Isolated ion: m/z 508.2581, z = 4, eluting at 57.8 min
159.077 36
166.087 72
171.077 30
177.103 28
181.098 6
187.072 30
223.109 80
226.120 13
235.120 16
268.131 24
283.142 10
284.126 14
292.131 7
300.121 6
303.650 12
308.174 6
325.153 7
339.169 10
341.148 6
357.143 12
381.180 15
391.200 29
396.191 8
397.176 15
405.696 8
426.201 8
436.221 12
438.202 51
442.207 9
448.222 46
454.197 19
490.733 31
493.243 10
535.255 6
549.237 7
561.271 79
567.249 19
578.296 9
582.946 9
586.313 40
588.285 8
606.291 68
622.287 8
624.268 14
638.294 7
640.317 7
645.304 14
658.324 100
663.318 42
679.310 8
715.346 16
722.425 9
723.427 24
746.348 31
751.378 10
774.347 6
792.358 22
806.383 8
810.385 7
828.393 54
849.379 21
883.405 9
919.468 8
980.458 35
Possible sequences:
  IAVHSQDVSIPHC[+57.0215]PAGWR	90%
PTMs: carbamidomethylation on C13
Calculated mass: 2028.9952 Da
Matched intensity: 13%
Bonds covered: 6 of 17
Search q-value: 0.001
Protein match: Collagen alpha-2(IV) chain (COL4A2, P08572)
Residues: 1600-1617
Organism: Homo sapiens
Observed mass: 2029.003 Da
Fragment assignments:
159.077 36 none
166.087 72 none
171.077 30 none
177.103 28 none
181.098 6 none
187.072 30 none
223.109 80 none
226.120 13 none
235.120 16 none
268.131 24 none
283.142 10 none
284.126 14 none
292.131 7 none
300.121 6 none
303.650 12 none
308.174 6 none
325.153 7 none
339.169 10 none
341.148 6 none
357.143 12 none
381.180 15 none
391.200 29 none
396.191 8 none
397.176 15 none
405.696 8 none
426.201 8 none
436.221 12 none
438.202 51 none
442.207 9 y7(2+)
448.222 46 none
454.197 19 none
490.733 31 y8(2+)
493.243 10 none
535.255 6 none
549.237 7 none
561.271 79 none
567.249 19 none
578.296 9 none
582.946 9 y15(3+)
586.313 40 y5
588.285 8 none
606.291 68 none
622.287 8 none
624.268 14 none
638.294 7 none
640.317 7 none
645.304 14 none
658.324 100 none
663.318 42 none
679.310 8 none
715.346 16 none
722.425 9 none
723.427 24 none
746.348 31 y6
751.378 10 b7
774.347 6 none
792.358 22 none
806.383 8 none
810.385 7 none
828.393 54 none
849.379 21 none
883.405 9 y7
919.468 8 b9-H2O
980.458 35 y8

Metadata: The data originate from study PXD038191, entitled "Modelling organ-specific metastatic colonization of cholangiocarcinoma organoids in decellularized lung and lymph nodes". The sample was taken from Homo sapiens. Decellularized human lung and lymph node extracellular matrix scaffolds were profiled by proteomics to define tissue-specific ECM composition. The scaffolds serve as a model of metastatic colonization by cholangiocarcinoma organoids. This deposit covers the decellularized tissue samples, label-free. Experimental condition: material: decellularized lung tissue. Enzyme used for proteolysis: trypsin. MS2 spectra: HCD, acquired on Orbitrap Fusion Lumos.